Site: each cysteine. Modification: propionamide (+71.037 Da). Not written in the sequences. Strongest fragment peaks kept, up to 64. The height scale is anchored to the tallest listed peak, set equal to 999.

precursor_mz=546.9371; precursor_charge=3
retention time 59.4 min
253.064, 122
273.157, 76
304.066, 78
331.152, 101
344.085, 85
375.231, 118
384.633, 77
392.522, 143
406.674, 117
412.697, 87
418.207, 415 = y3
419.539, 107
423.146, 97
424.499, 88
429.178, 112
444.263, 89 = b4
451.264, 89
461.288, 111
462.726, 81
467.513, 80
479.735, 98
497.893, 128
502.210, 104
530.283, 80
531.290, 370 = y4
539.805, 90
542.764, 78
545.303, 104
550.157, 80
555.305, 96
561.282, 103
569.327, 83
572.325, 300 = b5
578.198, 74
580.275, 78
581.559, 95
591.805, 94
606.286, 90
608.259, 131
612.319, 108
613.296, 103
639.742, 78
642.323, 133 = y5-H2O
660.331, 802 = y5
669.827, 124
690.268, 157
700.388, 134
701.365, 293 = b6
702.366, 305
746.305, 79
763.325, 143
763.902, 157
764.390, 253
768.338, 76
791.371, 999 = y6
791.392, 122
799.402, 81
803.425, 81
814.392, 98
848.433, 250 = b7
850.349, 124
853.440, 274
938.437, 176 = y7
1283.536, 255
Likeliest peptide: KLAMQEFMEINER - almost certain, 99%
Modifications: none
Elemental formula: C70H115N19O22S2
Error: -0.7 ppm
Bond coverage: 7 of 12
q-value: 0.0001
From protein: Serine/threonine-protein kinase MRCK alpha (CDC42BPA, Q5VT25)
Residues: 573-585

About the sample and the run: Taxon: Homo sapiens. Sample details: material: cerebral cortex; clinical group: chronic traumatic encephalopathy; extract: sarkosyl-insoluble fraction. The proteins underwent trypsin digestion. For these measurements the instrument was timsTOF Pro.